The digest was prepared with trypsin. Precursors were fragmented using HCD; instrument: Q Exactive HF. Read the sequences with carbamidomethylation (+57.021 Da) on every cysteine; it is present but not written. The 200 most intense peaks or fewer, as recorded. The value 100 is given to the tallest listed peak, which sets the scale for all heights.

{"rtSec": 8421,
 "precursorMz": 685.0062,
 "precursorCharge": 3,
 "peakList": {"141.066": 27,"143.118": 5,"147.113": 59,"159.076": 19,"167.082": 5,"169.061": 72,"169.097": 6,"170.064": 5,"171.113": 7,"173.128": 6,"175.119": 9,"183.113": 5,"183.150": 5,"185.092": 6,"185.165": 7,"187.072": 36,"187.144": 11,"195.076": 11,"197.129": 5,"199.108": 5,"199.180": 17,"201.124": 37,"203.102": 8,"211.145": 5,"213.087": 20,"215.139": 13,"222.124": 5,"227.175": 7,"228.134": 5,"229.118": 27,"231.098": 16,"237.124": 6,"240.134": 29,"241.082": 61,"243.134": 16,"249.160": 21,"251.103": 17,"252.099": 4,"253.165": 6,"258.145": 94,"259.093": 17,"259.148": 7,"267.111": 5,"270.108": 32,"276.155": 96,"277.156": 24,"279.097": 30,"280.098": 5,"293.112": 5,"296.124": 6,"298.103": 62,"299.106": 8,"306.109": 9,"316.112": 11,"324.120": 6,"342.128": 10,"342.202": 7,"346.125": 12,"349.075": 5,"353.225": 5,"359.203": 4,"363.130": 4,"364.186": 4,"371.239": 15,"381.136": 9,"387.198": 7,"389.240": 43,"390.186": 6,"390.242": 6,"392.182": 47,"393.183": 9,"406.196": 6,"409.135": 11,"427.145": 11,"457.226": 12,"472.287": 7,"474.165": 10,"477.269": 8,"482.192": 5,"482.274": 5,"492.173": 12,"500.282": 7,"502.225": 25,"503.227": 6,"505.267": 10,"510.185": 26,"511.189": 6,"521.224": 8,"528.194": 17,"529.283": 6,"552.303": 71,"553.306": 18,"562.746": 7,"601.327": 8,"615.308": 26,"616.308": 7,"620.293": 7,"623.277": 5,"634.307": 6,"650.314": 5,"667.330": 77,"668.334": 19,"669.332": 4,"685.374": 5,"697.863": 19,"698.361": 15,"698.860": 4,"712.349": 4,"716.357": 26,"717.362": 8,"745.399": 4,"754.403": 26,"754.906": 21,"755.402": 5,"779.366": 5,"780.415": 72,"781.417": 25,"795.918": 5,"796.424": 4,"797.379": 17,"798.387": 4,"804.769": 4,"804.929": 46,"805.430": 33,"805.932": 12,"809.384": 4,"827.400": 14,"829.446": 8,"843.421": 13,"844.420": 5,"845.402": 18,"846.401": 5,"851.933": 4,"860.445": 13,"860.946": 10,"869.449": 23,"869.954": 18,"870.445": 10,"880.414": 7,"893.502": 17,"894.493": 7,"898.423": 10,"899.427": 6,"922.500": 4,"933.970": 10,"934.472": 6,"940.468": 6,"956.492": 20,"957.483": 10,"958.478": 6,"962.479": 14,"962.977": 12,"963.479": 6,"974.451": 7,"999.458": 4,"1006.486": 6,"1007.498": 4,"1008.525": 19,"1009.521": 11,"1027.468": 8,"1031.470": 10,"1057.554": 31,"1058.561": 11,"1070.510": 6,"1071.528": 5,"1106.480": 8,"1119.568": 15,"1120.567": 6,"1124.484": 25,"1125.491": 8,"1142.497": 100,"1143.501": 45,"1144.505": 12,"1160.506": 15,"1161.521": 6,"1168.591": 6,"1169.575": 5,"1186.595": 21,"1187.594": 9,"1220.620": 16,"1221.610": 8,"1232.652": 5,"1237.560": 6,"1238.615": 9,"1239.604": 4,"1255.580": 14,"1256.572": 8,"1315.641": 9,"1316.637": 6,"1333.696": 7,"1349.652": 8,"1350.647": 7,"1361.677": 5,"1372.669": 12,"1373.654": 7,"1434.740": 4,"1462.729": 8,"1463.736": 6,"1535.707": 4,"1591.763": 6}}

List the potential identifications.
EGEETLRTEDILDYIEK, probability 99%

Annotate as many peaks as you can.
y1+ (147.113); y2+ (276.155); y3+ (389.240); y4+ (552.303); y5+ (667.330); y6+ (780.415); y7+ (893.502); y8+ (1008.525); y10+ (1238.615); y11++ (697.863); y12++ (754.403); y13++ (804.929); y14++ (869.449); y15++ (933.970); y16++ (962.479); b2+ (187.072); b3+ (316.112); b10+ (1160.506); y2-H2O+ (258.145); y9-H2O+ (1119.568); y12-H2O++ (745.399); y13-H2O++ (795.918); y14-H2O++ (860.445); b2-H2O+ (169.061); b3-H2O+ (298.103); b4-H2O+ (427.145); b5-H2O+ (528.194); b7-H2O+ (797.379); b8-H2O+ (898.423); b9-H2O+ (1027.468); b10-H2O+ (1142.497); b11-H2O+ (1255.580); a2+ (159.076); internal TL-CO (187.144); internal TL-H2O (197.129); internal IL-CO (199.180); internal DI-CO (201.124); internal ET-CO (203.102); internal ET-H2O (213.087); internal TL (215.139); internal IL (227.175); internal DI (229.118); internal ET (231.098); internal EE-H2O (241.082); internal IE (243.134); internal YI-CO (249.160); internal DY-CO (251.103); internal EE (259.093); internal YI (277.156); internal DY (279.097); internal DIL (342.202); internal TED (346.125); internal TLR (371.239); internal RTE (387.198); internal LDY (392.182); internal YIE (406.196); internal DILD (457.226); internal TLRT (472.287); internal ETLR (500.282); internal RTED (502.225); internal ILDY (505.267); internal DYIE (521.224); b2-H2O+ iso1 (170.064); y2-H2O+ iso1 (259.148); internal DY iso1 (280.098); b3-H2O+ iso1 (299.106); y3+ iso1 (390.242); internal LDY iso1 (393.183); internal RTED iso1 (503.227); y4+ iso1 (553.306); y5+ iso1 (668.334); y5+ iso2 (669.332); y11++ iso1 (698.361); y11++ iso2 (698.860); y12++ iso1 (754.906); y12++ iso2 (755.402); y6+ iso1 (781.417); y13-H2O++ iso1 (796.424); b7-H2O+ iso1 (798.387); y13++ iso1 (805.430); y13++ iso2 (805.932); y14-H2O++ iso1 (860.946); y14++ iso1 (869.954); b8-H2O+ iso1 (899.427); y15++ iso1 (934.472); y16++ iso1 (962.977); y16++ iso2 (963.479); y8+ iso1 (1009.521); y9-H2O+ iso1 (1120.567); b10-H2O+ iso1 (1143.501); b10-H2O+ iso2 (1144.505)

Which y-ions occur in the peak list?
y1, y2, y3, y4, y5, y6, y7, y8, y10, y11, y12, y13, y14, y15 and y16.

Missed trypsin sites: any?
Missed cleavage count: 1; located after R7.